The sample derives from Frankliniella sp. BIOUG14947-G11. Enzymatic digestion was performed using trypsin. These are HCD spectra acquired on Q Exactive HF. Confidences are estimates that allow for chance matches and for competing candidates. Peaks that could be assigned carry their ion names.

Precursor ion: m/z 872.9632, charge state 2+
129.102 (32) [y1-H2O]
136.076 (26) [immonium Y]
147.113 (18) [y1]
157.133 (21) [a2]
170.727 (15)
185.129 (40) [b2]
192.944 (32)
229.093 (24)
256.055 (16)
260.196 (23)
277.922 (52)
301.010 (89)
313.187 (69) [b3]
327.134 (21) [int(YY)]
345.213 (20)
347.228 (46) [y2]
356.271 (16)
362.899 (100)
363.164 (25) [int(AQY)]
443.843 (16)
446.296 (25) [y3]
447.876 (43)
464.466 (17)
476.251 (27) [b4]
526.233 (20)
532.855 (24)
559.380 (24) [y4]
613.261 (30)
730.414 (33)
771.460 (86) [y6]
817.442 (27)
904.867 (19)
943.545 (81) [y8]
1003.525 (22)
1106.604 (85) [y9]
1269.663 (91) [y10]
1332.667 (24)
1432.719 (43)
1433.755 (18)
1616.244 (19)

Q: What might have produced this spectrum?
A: IAQYYYATPDLVK[Lactyl]K
Conf.: strong, 90%

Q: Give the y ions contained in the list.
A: y1, y2, y3, y4, y6, y8, y9 and y10.

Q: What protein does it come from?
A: Multifunctional fusion protein (LOC113205495, A0A9C6XS91, Frankliniella occidentalis), residues 93 to 106.

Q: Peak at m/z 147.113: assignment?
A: m/z 147.113 represents y1, namely the last residue (K), charge 1+.